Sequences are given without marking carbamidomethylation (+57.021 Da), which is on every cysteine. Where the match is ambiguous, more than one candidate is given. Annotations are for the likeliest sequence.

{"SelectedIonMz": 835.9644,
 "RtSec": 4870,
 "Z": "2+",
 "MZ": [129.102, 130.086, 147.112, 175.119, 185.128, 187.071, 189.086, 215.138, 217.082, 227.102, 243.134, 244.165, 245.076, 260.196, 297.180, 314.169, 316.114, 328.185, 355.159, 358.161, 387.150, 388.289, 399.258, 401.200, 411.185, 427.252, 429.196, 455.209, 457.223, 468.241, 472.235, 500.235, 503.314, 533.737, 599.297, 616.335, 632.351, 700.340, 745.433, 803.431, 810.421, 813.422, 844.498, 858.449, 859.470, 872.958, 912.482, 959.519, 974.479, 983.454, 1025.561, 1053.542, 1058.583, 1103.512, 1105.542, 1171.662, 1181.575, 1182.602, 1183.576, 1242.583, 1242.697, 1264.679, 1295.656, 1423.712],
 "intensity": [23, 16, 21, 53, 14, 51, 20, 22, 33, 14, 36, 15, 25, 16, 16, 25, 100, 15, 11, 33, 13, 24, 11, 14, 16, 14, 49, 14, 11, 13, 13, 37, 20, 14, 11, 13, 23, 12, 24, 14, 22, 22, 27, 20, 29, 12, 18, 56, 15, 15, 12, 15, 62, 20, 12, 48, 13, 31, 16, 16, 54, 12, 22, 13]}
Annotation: y(1) +K (147.112), y(2) +L (260.196), y(3) +K (388.289), y(4) +D (503.314), y(5) +E (632.351), y(6) +I (745.433), y(7) +V (844.498), b(2) +AD (187.071), b(3) +E (316.114), b(4) +L (429.196), b(5) +A (500.235), y(1)-H2O (129.102), y(1)-NH3 (130.086), b(4)-H2O (411.185), a(4) (401.200), a(5) (472.235), internal ELA (314.169), internal LVD (328.185), internal DEL (358.161), internal ELAL (427.252)
ID: ADELALVDVIEDKLK
Posterior probability: 50%
Other contenders: ADELALVDVLEDKLK (50%)
The I/L forms fit the peaks equally well.

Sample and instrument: Organism of origin: Homo sapiens. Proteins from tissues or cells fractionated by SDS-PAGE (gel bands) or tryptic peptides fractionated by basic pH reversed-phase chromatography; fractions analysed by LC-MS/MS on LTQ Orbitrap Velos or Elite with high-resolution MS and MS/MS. Sample conditions: clinical group: histologically normal; time: adult; material: spinal cord; extract: SDS-PAGE gel protein fractionation; method: gel fractionation, LTQ Orbitrap Elite; fraction: 18. Method used for fragmentation: HCD.